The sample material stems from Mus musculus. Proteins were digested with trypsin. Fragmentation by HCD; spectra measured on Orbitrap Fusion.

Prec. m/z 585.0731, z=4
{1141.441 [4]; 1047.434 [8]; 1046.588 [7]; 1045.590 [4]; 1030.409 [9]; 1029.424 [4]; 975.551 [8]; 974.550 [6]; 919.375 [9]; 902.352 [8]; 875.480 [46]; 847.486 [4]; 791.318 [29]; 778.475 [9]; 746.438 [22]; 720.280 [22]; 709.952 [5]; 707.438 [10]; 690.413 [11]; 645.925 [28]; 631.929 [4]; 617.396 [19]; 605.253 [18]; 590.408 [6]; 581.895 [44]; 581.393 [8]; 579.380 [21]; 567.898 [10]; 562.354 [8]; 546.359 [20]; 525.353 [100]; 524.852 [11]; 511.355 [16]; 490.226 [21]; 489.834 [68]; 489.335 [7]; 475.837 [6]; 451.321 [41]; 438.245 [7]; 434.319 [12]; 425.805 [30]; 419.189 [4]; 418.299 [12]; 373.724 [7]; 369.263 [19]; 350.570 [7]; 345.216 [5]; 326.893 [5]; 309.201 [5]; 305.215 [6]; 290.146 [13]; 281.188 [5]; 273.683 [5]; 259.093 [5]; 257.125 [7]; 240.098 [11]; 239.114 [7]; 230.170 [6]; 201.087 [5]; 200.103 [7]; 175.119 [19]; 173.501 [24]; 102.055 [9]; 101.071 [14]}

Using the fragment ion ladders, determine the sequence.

From precursor m/z 585.0731 and charge 4+, the neutral mass comes to 2336.263 Da.

Stepping through the y ions from the C-terminus, beginning from water plus a proton (19.018):
y1 175.119: +156.101 = R
y2 290.146: +115.027 = D
y3 419.189: +129.043 = E
y4 490.226: +71.037 = A
y5 605.253: +115.027 = D
y6 720.280: +115.027 = D
y7 791.318: +71.038 = A
y8 919.375: +128.057 = Q
y9 1047.434: +128.059 = Q
From: last y ion; to: whole peptide (MH+); difference: 1289.84 = an open gap

So far the sequence reads [1289.84 Da]QQADDAEDR, with masses in place of the unread parts.

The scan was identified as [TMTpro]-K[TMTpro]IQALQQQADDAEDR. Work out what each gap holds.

The gap of 1289.84 is [TMTpro]-K[TMTpro]IQALQ, calculated 1289.832.
Calculated mass 2336.258 Da; observed 2336.263 Da.

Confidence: 99%
Labelled peaks:
b4++: 525.353
b3++: 489.834
b5++: 581.895
b2++: 425.805
y7: 791.318
b6++: 645.925
y6: 720.280
y4: 490.226
b1++: 369.263
y1: 175.119
y5: 605.253
imm. Q: 101.071
y2: 290.146
y8: 919.375
y9-NH3: 1030.409
imm. E: 102.055
y8-NH3: 902.352
y9: 1047.434
internal-QA: 200.103
internal-QQ: 257.125
cleaved tag: 305.215
b7++: 709.952
internal-AE: 201.087
y3: 419.189
y9-H2O: 1029.424